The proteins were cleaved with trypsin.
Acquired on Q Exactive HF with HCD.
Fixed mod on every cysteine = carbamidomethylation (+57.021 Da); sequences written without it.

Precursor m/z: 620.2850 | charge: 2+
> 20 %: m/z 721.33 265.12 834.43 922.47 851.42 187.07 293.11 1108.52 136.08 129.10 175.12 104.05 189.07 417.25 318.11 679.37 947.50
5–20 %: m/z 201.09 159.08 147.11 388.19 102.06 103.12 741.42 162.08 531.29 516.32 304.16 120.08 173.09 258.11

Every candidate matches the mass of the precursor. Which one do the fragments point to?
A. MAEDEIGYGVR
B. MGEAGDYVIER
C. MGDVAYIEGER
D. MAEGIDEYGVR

B - MGEAGDYVIER. The b and y ions that match come to 2 for A, 10 for B, 4 for C and 3 for D.

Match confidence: secure, 99%
Fragment matches: 175.12 (y1), 304.16 (y2), 417.25 (y3), 516.32 (y4), 679.37 (y5), 851.42 (y7), 922.47 (y8), 1108.52 (y10), 189.07 (b2), 318.11 (b3), 159.08 (int(GE-CO)), 173.09 (int(EA-CO)), 187.07 (int(GE)), 201.09 (int(EA)), 258.11 (int(GEA)), 102.06 (imm(E)), 104.05 (imm(M)), 136.08 (imm(Y))